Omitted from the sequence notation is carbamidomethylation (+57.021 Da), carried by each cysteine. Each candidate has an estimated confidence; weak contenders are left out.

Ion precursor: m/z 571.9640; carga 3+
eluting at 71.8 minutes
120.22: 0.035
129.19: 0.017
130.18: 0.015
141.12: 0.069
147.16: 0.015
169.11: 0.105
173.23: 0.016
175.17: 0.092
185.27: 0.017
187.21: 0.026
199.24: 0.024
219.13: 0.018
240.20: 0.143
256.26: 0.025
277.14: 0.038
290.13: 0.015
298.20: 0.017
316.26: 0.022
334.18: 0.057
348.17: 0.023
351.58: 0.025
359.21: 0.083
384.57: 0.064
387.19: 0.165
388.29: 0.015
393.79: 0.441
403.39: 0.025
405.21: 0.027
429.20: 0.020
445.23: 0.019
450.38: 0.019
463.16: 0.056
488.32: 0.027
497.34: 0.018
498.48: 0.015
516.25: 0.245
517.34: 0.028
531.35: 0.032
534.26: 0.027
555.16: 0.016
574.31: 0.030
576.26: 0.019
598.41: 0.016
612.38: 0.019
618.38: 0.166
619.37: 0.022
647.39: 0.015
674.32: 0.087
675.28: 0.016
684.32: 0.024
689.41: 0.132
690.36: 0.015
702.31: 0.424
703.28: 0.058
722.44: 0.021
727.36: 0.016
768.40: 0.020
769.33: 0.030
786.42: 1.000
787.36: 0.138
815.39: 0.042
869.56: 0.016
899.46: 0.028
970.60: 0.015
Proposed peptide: [Delta:H(2)C(2)]-AAAFEGELIPASQIDR
Est. probability: 90%
Also possible: none
Error: -1.9 ppm | Intensity explained: 81% | Bonds covered: 12 of 15 | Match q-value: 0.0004 | Residues the ladder does not order: A1-A2, G6-E7, I14-D15
Identified fragments: 120.22 -> imm(F), 141.12 -> a2, 169.11 -> b2, 175.17 -> y1, 240.20 -> b3, 359.21 -> a4, 387.19 -> b4, 388.29 -> b4+i, 393.79 -> y7(2+), 403.39 -> y3, 516.25 -> b5, 517.34 -> b5+i, 531.35 -> y4, 618.38 -> y5, 619.37 -> y5+i, 674.32 -> a7, 684.32 -> b7-H2O, 689.41 -> y6, 690.36 -> y6+i, 702.31 -> b7, 703.28 -> b7+i, 768.40 -> y7-H2O, 769.33 -> y7-NH3, 786.42 -> y7, 787.36 -> y7+i, 815.39 -> b8, 899.46 -> y8

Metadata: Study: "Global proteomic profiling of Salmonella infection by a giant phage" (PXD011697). Conditions of this sample: organism: Salmonella enterica serovar Typhimurium; material: cells; medium: M9CA medium with glucose. Digestion enzyme: trypsin. The mass spectrometer used for acquisition was Orbitrap Fusion Lumos. Expect fragment mass errors of up to 0.5 m/z.